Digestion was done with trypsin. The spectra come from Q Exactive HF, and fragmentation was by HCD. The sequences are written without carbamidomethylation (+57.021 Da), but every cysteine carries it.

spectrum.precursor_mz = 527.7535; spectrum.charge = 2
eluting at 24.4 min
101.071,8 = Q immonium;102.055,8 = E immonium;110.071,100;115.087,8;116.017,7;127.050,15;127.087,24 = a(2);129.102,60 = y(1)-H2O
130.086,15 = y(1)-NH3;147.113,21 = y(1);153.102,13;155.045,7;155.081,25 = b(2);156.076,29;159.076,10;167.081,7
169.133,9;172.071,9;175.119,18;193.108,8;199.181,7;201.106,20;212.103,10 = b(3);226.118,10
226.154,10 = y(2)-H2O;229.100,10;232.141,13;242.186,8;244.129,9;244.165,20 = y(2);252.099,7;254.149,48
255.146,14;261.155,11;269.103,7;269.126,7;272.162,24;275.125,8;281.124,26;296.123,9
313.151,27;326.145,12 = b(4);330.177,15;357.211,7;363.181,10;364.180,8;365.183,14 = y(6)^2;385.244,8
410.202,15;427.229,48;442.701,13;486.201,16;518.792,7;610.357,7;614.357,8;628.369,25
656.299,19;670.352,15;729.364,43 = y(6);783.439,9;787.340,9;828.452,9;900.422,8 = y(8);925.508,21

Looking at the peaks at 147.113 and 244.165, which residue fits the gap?
Taking the difference yields 97.052, in agreement with proline (P), residue mass 97.053.

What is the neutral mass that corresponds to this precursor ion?
The calculation (m/z − 1.00728) × 2 returns 1053.492 Da.

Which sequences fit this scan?
GPGNPMEQPK
Confidence in the match: 0.99

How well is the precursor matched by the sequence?
The m/z should be 527.7529 in theory, so the error is +1.1 ppm.

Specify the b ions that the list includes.
b2, b3 and b4.

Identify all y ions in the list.
y1, y2, y6 and y8.

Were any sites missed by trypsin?
None present.